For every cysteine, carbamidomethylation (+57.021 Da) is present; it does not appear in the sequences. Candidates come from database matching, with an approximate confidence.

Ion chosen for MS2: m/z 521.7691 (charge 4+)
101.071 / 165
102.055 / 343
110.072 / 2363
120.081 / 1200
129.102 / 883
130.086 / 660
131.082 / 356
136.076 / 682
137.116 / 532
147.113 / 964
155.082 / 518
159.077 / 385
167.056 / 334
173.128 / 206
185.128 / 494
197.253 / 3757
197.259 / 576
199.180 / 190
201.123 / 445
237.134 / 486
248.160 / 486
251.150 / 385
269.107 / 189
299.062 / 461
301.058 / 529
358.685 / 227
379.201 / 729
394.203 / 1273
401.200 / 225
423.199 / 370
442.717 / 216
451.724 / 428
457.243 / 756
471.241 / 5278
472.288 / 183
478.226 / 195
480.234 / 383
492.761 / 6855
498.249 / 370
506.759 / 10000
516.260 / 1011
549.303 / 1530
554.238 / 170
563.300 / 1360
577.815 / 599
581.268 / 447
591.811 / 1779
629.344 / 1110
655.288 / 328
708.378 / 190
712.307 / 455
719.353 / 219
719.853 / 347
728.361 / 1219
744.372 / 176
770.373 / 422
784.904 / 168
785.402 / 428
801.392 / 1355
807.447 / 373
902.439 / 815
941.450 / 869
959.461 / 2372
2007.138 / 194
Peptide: RRGCVSAPGALGTGDLHMTK, 99%
Elemental formula: C85H146N30O27S2; Source protein: Ecto-ADP-ribosyltransferase 5 (ART5, Q96L15); Residues: 266-285; Measured neutral mass: 2083.047 Da
Labelled peaks: 147.113 is y(1), 248.160 is y(2), 379.201 is y(3), 516.260 is y(4), 629.344 is y(5), 744.372 is y(6), 801.392 is y(7), 401.200 is y(7)++, 902.439 is y(8), 451.724 is y(8)++, 959.461 is y(9), 480.234 is y(9)++, 358.685 is b(6)++, 394.203 is b(7)++, 471.241 is b(9)++, 506.759 is b(10)++, 563.300 is b(11)++, 591.811 is b(12)++, 728.361 is b(15)++, 784.904 is b(16)++, 129.102 is y(1)-H2O, 130.086 is y(1)-NH3, 498.249 is y(4)-H2O, 442.717 is y(8)-H2O++, 941.450 is y(9)-H2O, 770.373 is b(7)-NH3, 719.353 is b(15)-H2O++, 719.853 is b(15)-NH3++, 131.082 is internal-SA-CO, 155.082 is internal-PG, 159.077 is internal-SA, 185.128 is internal-AL, 251.150 is internal-LH, 269.107 is internal-HM, 423.199 is internal-GDLH, 110.072 is immonium H

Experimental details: Sample species: Homo sapiens. The protease used was trypsin. Fragment ions were generated by HCD.